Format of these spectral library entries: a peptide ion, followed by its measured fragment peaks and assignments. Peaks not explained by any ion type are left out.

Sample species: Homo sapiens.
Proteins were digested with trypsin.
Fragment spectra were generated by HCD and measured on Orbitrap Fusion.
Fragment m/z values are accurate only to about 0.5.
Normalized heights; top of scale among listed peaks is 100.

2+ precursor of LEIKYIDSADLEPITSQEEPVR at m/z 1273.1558
136.1=5% immonium Y
175.1=11% y1
215.1=9% a2
243.2=68% b2
354.3=7% y3-NH3
356.2=25% b3
371.3=34% y3
483.4=3% y4-NH3
484.3=24% b4
485.3=9% b4 13C
500.3=17% y4
619.4=15% a5
629.4=32% y5 or b5-H2O
647.4=57% b5
757.5=10% y6
760.5=36% b6
844.5=17% y7
875.6=30% b7
945.5=25% y8 or b8-NH3
1033.6=6% b9
1148.7=16% b10
1155.7=100% y10
1284.8=26% y11
1390.8=17% b12
1397.8=25% y12
1495.7=3% y13-NH3
1496.9=2% y13-NH3 13C
1512.9=18% y13
1670.9=14% y15
1785.9=9% y16
1789.0=4% b16
1900.0=13% b17-NH3
1901.0=9% b17-NH3 13C
Match confidence: firm

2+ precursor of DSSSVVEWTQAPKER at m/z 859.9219
175.1=34% a2 or y1
203.1=8% b2
272.0=19% b3-H2O
359.0=42% b4-H2O
360.1=14% b4-H2O 13C
377.2=19% b4
458.2=48% b5-H2O
476.2=22% b5
508.5=19% y8++
529.3=55% y4
530.2=25% y4 13C
547.3=16% a6
600.4=51% y5
622.5=23% y10++
671.8=21% y11++
728.5=49% y6
729.4=20% y6 13C
829.4=89% y7
1015.6=98% y8
1016.5=55% y8 13C
1127.7=12% y9-NH3
1144.6=100% y9
1145.6=61% y9 13C
1243.7=87% y10
1244.7=65% y10 13C
1342.9=11% y11
1429.8=6% y12
1430.8=6% y12 13C
Match confidence: firm

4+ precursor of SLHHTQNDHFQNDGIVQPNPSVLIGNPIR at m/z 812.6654
184.2=9% b2-NH3 or y3-H2O++
338.2=9% b3
385.2=8% y3
475.2=5% b4
482.4=4% y4-NH3
499.3=8% y4
533.5=23% y10++
544.9=9% b14+++
556.4=52% y5
557.3=19% y5 13C
590.6=7% y11++
609.5=8% b10++
669.5=36% y6
670.5=11% y6 13C
782.6=48% y7
783.6=22% y7 13C
788.1=20% b13++
816.6=100% b14++
873.2=96% b15++
922.7=62% b16++
986.7=80% b17++
1065.7=65% y10
1066.7=46% y10 13C
1092.3=12% b19++
1217.6=6% b10
1259.8=5% y12-NH3
1260.8=5% y12-NH3 13C
1276.8=28% y12
1277.8=21% y12 13C
1345.7=2% b11
1404.8=1% y13
1574.6=2% b13
Match confidence: firm